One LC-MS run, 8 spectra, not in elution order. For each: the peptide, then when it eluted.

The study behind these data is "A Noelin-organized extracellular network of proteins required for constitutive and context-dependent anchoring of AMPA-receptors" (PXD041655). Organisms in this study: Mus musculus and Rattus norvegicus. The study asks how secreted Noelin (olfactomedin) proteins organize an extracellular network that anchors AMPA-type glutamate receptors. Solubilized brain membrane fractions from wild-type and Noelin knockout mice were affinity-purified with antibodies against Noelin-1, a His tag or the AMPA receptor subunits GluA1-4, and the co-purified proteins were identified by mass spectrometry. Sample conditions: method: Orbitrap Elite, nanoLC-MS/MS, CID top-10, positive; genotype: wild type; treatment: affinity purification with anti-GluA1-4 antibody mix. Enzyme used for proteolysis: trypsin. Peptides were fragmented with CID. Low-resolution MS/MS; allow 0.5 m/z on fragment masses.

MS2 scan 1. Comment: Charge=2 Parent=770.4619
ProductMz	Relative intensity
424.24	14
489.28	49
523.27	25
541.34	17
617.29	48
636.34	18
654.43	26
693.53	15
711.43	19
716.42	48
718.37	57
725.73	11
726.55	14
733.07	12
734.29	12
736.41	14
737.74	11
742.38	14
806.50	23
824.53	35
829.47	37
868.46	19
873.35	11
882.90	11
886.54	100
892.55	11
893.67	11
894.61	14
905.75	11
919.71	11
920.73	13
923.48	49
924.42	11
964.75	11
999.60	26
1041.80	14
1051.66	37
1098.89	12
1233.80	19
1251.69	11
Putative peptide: SLAAVVLGLVQSLNR, probability 0.99
Fragment ions: 886.54 = y8; 923.48 = b10; 489.28 = y4; 617.29 = y5; 716.42 = y6; 1051.66 = b11; 829.47 = y7; 824.53 = b9; 654.43 = b7; 999.60 = y9; 523.27 = b6-H2O; 806.50 = b9-H2O; 711.43 = b8; 1233.80 = b13-H2O; 868.46 = y8-H2O; 636.34 = b7-H2O; 541.34 = b6; 693.53 = b8-H2O; 424.24 = b5-H2O; 1251.69 = b13; 924.42 = b10 13C
Eluted at 75.2 min

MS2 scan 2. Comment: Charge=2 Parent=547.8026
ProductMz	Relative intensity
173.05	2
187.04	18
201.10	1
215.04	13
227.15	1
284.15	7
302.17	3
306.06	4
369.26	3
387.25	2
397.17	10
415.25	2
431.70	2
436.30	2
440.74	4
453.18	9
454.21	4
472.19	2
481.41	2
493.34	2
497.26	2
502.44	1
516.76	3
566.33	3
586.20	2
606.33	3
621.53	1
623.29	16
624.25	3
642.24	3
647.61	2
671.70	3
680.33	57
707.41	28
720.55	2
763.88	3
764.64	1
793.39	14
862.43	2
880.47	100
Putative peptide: TISIGGLFMR, probability 0.99
Fragment ions: 880.47 = y8; 680.33 = y6; 187.04 = a2; 623.29 = y5; 793.39 = y7; 215.04 = b2; 397.17 = b4-H2O; 453.18 = y3; 284.15 = b3-H2O; 440.74 = y8++; 306.06 = y2; 302.17 = b3; 606.33 = y5-NH3; 566.33 = y4; 642.24 = b7; 436.30 = y3-NH3; 862.43 = y8-H2O; 415.25 = b4; 472.19 = b5
Eluted at 66.5 min

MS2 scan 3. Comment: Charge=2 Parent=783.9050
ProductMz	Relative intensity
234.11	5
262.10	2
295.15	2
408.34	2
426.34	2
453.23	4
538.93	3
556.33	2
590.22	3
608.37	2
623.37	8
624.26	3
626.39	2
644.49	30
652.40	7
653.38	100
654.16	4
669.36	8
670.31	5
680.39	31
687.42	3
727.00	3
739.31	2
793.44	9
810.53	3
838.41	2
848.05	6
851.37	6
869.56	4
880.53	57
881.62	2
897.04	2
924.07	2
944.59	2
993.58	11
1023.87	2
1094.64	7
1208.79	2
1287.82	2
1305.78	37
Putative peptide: GGFPNTISIGGLFMR, probability 0.99
Fragment ions: 653.38 = y12++; 880.53 = y8; 1305.78 = y12; 680.39 = y6; 644.49 = y12-H2O++; 993.58 = y9; 793.44 = y7; 623.37 = y5; 669.36 = b7-H2O; 1094.64 = y10; 234.11 = a3; 453.23 = y3; 869.56 = b9-H2O; 538.93 = y10-H2O++; 727.00 = y13++; 624.26 = y5 13C; 687.42 = b7; 1287.82 = y12-H2O; 262.10 = b3; 944.59 = b10; 1208.79 = y11; 556.33 = b6-H2O; 881.62 = y8 13C
Eluted at 72.7 min

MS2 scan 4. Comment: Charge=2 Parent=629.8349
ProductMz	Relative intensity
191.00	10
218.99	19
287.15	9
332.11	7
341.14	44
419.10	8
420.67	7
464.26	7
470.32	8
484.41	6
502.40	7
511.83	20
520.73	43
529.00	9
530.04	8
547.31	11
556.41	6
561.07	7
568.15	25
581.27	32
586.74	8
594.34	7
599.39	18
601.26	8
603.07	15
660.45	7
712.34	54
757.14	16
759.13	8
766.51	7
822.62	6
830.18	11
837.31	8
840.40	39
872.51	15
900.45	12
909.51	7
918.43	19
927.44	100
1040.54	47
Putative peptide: FALSQLT(+27.99)EPPK, probability 0.90
Fragment ions: 927.44 = y8; 712.34 = y6; 1040.54 = y9; 341.14 = y3; 520.73 = y9++; 840.40 = y7; 511.83 = y9-H2O++; 218.99 = b2; 918.43 = b8; 599.39 = y5; 900.45 = b8-H2O; 547.31 = b5; 191.00 = a2; 470.32 = y4; 419.10 = b4; 660.45 = b6; 464.26 = y8++; 909.51 = y8-H2O; 420.67 = y7++; 332.11 = b3; 556.41 = y10++
Eluted at 60.8 min

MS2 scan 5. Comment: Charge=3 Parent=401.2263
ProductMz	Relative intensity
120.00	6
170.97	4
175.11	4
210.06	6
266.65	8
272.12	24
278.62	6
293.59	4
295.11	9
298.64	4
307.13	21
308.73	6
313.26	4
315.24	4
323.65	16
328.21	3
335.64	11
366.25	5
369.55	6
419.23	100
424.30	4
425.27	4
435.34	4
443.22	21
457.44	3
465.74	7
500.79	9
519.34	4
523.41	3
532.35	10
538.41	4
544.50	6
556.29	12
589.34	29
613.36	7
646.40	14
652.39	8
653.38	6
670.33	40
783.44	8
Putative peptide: NSIQIGGLFPR, probability 0.99
Fragment ions: 419.23 = y3; 670.33 = b7; 589.34 = y5; 272.12 = y2; 307.13 = b6++; 443.22 = b4; 323.65 = y6++; 646.40 = y6; 556.29 = b5; 335.64 = b7++; 532.35 = y4; 500.79 = y9++; 295.11 = y5++; 266.65 = y4++; 783.44 = b8; 465.74 = b9++; 613.36 = b6; 544.50 = y10++; 278.62 = b5++; 120.00 = Imm-F; 315.24 = b3; 175.11 = y1
Eluted at 58.9 min

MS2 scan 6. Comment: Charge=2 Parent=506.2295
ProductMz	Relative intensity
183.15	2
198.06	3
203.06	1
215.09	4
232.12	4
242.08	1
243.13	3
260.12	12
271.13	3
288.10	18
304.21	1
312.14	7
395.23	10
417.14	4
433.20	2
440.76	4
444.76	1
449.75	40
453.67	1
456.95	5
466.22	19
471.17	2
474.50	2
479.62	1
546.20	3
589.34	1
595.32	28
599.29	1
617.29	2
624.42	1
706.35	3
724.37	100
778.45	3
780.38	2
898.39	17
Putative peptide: IC(+71.04)EEAYGR, probability 0.90
Fragment ions: 724.37 = y6; 449.75 = y7++; 595.32 = y5; 466.22 = y4; 288.10 = b2; 898.39 = y7; 260.12 = a2; 395.23 = y3; 417.14 = b3; 440.76 = y7-H2O++; 232.12 = y2; 215.09 = y2-NH3; 546.20 = b4; 706.35 = y6-H2O; 271.13 = b2-NH3; 617.29 = b5; 780.38 = b6; 599.29 = b5-H2O
Eluted at 24.0 min

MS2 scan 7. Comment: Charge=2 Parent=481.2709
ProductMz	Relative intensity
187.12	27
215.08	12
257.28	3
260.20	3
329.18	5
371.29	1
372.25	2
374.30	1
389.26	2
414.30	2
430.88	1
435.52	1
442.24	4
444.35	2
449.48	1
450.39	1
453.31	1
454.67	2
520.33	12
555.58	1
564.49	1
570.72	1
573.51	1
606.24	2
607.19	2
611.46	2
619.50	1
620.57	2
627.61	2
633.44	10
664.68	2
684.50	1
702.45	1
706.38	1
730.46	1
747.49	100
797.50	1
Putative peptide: TINIMELK, probability 0.99
Fragment ions: 747.49 = y6; 187.12 = a2; 215.08 = b2; 520.33 = y4; 633.44 = y5; 329.18 = b3; 442.24 = b4; 260.20 = y2; 389.26 = y3; 372.25 = y3-NH3
Eluted at 52.2 min

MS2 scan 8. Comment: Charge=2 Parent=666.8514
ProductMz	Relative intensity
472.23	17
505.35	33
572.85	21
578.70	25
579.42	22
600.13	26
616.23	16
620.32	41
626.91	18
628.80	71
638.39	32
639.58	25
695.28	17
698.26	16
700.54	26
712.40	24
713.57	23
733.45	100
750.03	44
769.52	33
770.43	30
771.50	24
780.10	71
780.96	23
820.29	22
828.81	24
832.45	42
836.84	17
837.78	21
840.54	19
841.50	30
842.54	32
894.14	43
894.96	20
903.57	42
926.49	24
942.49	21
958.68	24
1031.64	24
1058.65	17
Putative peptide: STLQAVLDSAAEK, probability 0.99
Fragment ions: 733.45 = y7; 903.57 = y9; 832.45 = y8; 620.32 = y6; 505.35 = y5; 1031.64 = y10; 572.85 = y11++
Eluted at 65.9 min